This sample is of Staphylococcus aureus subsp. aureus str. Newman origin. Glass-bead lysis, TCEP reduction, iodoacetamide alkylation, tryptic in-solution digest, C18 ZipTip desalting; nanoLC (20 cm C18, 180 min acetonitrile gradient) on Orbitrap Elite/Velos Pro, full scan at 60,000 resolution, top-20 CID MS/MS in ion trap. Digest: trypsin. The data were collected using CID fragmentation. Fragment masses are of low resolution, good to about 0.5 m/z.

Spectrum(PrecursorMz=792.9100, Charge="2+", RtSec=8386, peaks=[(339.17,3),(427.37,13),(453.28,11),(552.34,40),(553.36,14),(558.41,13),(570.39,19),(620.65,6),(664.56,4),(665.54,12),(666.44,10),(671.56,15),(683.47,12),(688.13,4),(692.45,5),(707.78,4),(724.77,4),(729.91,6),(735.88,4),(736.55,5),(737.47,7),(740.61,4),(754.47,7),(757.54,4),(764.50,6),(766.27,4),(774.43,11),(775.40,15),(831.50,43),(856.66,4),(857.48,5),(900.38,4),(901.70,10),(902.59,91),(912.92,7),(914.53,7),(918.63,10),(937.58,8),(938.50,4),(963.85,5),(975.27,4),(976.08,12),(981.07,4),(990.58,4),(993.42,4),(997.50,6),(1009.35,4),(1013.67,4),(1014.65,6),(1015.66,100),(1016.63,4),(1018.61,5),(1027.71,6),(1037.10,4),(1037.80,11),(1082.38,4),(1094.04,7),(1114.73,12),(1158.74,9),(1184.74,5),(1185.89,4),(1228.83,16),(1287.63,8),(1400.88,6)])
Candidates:
1) ENLNVIAC[+57.0215]LMEIR[+10.0083] (prob. 99%)
Modifications: carbamidomethylation on C8 and a heavy SILAC label on R13
Chemical formula: C60[13C]6H115N15[15N]4O21S2
Theoretical neutral mass: 1583.8039 Da
Explained intensity: 64%
Cleavages seen: 10 of 12
Protein match: succinate dehydrogenase (sdhB, A0A0H3KFW0)
Location: 48-60
Species: Staphylococcus aureus
Precursor neutral mass: 1583.805 Da
Stretches of unproven order: E1-L3
Fragment assignments:
427.37 → y3+
453.28 → b4-H2O+
552.34 → b5-H2O+
558.41 → y4+
570.39 → b5+
665.54 → b6-H2O+
671.56 → y5+
683.47 → b6+
736.55 → b7-H2O+
737.47 → b7-NH3+
754.47 → b7+
831.50 → y6+
902.59 → y7+
914.53 → b8+
1015.66 → y8+
1016.63 → y8+ isotope
1027.71 → b9+
1114.73 → y9+
1158.74 → b10+
1228.83 → y10+
1287.63 → b11+
1400.88 → b12+